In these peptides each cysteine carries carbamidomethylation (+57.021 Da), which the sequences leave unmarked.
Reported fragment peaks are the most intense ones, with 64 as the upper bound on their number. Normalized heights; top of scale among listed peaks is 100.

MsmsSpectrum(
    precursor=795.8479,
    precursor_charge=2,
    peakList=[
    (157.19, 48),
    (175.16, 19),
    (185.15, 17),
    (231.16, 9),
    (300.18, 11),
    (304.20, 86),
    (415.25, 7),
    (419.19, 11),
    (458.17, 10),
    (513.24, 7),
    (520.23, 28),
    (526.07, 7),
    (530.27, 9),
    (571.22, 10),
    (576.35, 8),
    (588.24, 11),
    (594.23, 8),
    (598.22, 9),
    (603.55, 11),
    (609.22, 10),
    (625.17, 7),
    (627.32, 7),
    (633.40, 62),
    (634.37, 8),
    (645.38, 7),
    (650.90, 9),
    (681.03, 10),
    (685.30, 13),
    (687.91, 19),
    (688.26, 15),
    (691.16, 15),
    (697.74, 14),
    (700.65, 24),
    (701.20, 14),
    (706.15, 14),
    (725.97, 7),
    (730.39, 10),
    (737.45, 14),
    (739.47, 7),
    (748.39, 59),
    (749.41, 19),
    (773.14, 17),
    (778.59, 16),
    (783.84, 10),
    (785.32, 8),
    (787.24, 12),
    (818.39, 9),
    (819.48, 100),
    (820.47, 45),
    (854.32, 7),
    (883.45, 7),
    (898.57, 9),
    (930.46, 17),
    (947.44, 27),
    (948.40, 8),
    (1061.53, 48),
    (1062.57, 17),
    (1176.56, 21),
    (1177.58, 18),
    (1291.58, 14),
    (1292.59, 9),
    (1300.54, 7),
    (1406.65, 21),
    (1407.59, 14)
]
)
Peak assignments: 175.16 [y1 +R], 304.20 [y2 +E], 419.19 [y3 +D], 520.23 [y4 +T], 633.40 [y5 +L], 748.39 [y6 +D], 819.48 [y7 +A], 947.44 [y8 +Q], 1061.53 [y9 +N], 1176.56 [y10 +D], 1291.58 [y11 +D], 1406.65 [y12 +D], 185.15 [b2 +AL], 300.18 [b3 +D], 415.25 [b4 +D], 530.27 [b5 +D], 730.39 [y6-H2O], 513.24 [b5-NH3], 627.32 [b6-NH3], 157.19 [a2], 930.46 [y8-NH3 or a9], 634.37 [y5 iso1], 749.41 [y6 iso1], 820.47 [y7 iso1], 948.40 [y8 iso1], 1062.57 [y9 iso1], 1177.58 [y10 iso1], 1292.59 [y11 iso1], 1407.59 [y12 iso1]
Leading candidate: ALDDDNQADLTDER
Reliability: 0.99
Competing matches: nothing close
PTMs: none
Precursor error: +0.5 ppm
Matched intensity: 67%
Cleavages seen: 12 of 13
Protein match: Flavodoxin (fld, O52659)
Cleavage: one end was not made by the enzyme
Stretches of unproven order: A1-L2

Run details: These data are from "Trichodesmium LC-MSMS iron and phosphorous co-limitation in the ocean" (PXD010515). The specimen is from Trichodesmium erythraeum IMS101. The sample: strain: IMS101. Proteolytic enzyme: trypsin. Instrument used: Orbitrap Fusion. Fragment m/z values are accurate only to about 0.5.